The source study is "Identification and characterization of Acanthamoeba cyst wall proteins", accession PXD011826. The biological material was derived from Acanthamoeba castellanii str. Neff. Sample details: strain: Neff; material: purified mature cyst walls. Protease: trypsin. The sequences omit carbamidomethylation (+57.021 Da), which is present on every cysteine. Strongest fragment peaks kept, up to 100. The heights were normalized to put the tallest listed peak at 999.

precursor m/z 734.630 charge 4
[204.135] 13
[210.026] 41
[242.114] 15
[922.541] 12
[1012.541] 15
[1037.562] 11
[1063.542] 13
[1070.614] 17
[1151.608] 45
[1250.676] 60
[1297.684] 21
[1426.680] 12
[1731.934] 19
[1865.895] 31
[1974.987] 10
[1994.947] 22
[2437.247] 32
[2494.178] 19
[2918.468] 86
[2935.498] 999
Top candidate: NLRDWNRVEENPNIDELTLWRPR
Certainty: 60%
Also possible: anything else - 40%
Precursor neutral mass: 2934.491 Da
Assignments:
y8	1070.61
b11	1426.68
b15	1865.90
b16	1994.95
y19	2437.25
precursor	2935.50